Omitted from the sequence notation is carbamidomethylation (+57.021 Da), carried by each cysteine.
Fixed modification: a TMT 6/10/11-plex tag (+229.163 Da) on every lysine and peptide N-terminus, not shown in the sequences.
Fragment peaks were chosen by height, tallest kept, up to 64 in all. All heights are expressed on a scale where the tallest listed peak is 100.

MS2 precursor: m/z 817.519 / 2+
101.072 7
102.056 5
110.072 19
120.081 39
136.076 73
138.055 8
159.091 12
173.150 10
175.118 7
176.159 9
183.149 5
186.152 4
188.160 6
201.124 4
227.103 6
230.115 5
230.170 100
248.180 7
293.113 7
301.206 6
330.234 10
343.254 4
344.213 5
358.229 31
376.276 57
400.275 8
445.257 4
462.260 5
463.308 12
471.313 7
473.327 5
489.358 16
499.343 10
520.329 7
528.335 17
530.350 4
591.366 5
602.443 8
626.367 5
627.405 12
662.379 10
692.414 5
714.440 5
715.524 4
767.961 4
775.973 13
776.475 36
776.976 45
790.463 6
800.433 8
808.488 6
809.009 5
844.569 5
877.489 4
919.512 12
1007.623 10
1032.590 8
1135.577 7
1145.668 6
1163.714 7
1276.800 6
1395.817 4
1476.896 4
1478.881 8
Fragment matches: 376.28: y1 +K, 489.36: y2 +L, 602.44: y3 +L, 715.52: y4 +L, 844.57: y5 +E, 1007.62: y6 +Y, 1163.71: y8 +GV, 1276.80: y9 +L, 358.23: b1 +Q, 471.31: b2 +L, 528.34: b3 +G, 627.41: b4 +V, 790.46: b5 +Y, 919.51: b6 +E, 1032.59: b7 +L, 1145.67: b8 +L, 330.23: a1, 809.01: prec-NH3^2, 101.07: immonium Q, 102.06: immonium E, 136.08: immonium Y, 230.17: whole tag
Candidate: QLGVYELLLK - 99%
Modified residues: only the fixed ones | Formula: C72[13C]8H134N14[15N]2O19 | Explained intensity: 52% | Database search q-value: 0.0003 | Source protein: Inter-alpha-trypsin inhibitor heavy chain 4 (ITIH4, A0A8C0M760) | Precursor neutral mass: 1633.023 Da | Order not fixed by the main ion series: none

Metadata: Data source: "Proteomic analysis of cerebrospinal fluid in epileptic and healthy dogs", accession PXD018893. The sample derives from Canis lupus familiaris. Conditions of this sample: material: cerebrospinal fluid. The proteins were cleaved with trypsin. These spectra were measured on Q Exactive Plus.